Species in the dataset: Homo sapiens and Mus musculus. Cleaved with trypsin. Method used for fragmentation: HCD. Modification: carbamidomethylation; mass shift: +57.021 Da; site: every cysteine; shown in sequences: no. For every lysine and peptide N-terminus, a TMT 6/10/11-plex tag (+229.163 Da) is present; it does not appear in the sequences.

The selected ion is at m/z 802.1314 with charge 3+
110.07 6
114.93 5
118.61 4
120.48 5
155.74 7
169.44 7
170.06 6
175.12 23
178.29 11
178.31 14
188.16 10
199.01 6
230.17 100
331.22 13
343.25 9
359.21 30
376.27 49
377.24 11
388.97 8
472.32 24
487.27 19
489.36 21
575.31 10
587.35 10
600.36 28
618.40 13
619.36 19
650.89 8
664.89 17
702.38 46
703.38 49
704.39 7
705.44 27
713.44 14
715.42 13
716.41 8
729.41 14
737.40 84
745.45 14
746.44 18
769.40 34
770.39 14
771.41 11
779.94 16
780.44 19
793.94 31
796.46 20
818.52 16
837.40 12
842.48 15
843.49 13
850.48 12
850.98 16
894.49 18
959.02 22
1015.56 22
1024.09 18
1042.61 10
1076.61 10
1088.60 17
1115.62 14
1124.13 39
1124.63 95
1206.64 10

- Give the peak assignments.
  y1 +K = 376.27, y2 +L = 489.36, y3 +E = 618.40, y4 +S = 705.44, y5 +I = 818.52, y7 +EE = 1076.61, b1 +E = 359.21, b2 +Q = 487.27, b3 +L = 600.36, b4 +L = 713.44, b5 +E = 842.48, b7^2+ +KE = 664.89, b8^2+ +E = 729.41, b9^2+ +E = 793.94, b10^2+ +I = 850.48, a1 = 331.22, precursor-NH3^3+ = 796.46, whole tag = 230.17, b10^2+ isotope = 850.98

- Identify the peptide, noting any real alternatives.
  EQLLEKEEEISELK (99%)

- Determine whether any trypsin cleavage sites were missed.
  Cleavage did not occur after K6; the total is 1.

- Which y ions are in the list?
  y1, y2, y3, y4, y5 and y7.